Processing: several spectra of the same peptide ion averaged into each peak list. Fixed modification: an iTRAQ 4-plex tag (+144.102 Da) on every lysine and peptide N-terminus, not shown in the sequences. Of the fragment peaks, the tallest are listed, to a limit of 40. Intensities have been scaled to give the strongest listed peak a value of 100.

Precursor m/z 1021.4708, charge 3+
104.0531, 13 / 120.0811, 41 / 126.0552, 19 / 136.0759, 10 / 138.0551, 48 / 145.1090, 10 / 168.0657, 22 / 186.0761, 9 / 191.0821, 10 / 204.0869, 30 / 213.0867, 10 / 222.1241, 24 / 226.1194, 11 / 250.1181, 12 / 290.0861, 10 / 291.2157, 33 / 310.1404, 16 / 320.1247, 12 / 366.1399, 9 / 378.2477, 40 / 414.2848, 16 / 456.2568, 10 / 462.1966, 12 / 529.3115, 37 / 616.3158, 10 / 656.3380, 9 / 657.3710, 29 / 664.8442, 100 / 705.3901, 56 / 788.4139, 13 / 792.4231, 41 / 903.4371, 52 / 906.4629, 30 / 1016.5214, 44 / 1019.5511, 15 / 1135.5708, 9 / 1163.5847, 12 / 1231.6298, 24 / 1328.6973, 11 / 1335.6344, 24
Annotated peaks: y1 (291.22) | y2 (378.25) | y5 (705.39) | y6 (792.42) | y7 (906.46) | y8 (1019.55) | y10 (1231.63) | y10^2 (616.32) | y11^2 (664.84) | b3 (414.28) | b4 (529.31) | b5 (657.37) | b6 (788.41) | b7 (903.44) | b8 (1016.52) | b9 (1163.58) | b11 (1335.63) | y11-17^2 (656.34) | int PD (213.09) | int PPD (310.14) | int FGD (320.12) | imm(M) (104.05) | imm(F) (120.08) | intact tag (145.11)
Best hit: LGVDQMDLFGDMST[Phospho]PPDLNSPTESK, 0.50 / LGVDQMDLFGDMS[Phospho]TPPDLNSPTESK, 0.45
Positional isomers that this scan does not fully resolve.
Source protein: Disabled homolog 2 (Dab2, P98078)
Position in protein: 208-232
Organism: Mus musculus

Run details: Sample species: Mus musculus. The technique used to fragment the peptides was HCD.